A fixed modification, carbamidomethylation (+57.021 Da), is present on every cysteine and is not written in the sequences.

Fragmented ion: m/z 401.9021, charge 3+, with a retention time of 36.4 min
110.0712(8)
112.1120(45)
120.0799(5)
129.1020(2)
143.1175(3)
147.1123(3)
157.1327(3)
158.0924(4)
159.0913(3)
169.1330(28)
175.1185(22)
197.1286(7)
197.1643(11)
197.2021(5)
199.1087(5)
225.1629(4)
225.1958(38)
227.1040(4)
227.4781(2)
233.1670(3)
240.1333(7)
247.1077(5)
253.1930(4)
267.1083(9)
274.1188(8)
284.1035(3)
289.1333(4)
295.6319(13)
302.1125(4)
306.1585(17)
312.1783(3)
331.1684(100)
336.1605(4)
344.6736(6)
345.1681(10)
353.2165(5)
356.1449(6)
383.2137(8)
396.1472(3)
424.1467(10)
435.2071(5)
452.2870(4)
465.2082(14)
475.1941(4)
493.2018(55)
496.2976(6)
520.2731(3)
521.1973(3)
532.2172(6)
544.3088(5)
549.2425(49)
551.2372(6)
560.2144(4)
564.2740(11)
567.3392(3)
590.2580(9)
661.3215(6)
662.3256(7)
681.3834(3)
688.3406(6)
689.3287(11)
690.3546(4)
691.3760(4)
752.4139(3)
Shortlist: {"(+26)-VVAGVANALAHR": "very low, 35%"}
Observed mass: 1202.684 Da
Peak assignments: {"110.0712": "H immonium", "158.0924": "y1-NH3", "175.1185": "y1", "197.1643": "a2", "225.1629": "b2", "312.1783": "y2", "353.2165": "b4", "383.2137": "y3", "452.2870": "b5", "496.2976": "y4", "567.3392": "y5", "681.3834": "y6", "691.3760": "b8-NH3", "752.4139": "y7"}

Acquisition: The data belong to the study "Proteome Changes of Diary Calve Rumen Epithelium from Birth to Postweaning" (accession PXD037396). Biological source: Bos taurus. The digesting enzyme was trypsin. MS2 spectra: HCD, acquired on Q Exactive HF.